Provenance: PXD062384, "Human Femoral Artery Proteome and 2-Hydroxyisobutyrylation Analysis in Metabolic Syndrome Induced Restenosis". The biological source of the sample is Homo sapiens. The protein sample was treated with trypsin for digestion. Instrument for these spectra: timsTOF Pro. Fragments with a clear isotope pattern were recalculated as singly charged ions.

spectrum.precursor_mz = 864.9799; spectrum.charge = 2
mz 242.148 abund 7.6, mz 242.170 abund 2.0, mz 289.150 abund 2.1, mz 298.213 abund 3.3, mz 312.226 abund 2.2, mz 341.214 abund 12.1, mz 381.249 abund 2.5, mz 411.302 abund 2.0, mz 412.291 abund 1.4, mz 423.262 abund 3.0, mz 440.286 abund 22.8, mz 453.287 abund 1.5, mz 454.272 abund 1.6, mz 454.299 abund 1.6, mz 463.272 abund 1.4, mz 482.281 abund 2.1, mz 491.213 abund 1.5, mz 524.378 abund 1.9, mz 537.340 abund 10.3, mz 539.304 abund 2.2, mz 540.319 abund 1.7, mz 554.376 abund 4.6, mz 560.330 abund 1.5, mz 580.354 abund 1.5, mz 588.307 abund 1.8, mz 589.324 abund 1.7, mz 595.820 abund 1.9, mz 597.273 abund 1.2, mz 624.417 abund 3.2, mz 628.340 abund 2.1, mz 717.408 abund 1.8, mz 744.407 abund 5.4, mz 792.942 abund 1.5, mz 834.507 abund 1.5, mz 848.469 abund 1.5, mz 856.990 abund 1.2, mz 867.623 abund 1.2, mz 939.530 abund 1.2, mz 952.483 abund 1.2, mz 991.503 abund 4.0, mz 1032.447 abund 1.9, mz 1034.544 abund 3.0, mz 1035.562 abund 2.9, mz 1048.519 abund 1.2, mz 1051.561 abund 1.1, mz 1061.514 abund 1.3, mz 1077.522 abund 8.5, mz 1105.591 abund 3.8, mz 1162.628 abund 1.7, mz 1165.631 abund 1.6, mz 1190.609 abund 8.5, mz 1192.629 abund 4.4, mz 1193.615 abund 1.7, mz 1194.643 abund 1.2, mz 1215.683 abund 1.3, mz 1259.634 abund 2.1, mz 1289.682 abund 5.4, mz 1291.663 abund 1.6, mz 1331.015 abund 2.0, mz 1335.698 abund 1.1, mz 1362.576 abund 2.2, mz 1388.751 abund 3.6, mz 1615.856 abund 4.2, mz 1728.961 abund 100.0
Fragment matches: y5 = 537.340; y11 = 1077.522; y12 = 1190.609; y14 = 1388.751; y15^2 = 744.407; y16 = 1615.856; b2 = 242.148; b3 = 341.214; b4 = 440.286; b10 = 1034.544; b11 = 1105.591; b12 = 1192.629; b13 = 1289.682; b4-NH3 = 423.262; a4 = 412.291; precursor = 1728.961; internal-VVV = 298.213; internal-VVL = 312.226
Likeliest peptide: IQVVVLSASDASPPPVK with a sodium ion in place of a proton (+21.982 Da) (unlocalised)
Confidence in the match: 90%
Other possibilities: -
Taxon: Homo sapiens; Neutral mass: 1727.945 Da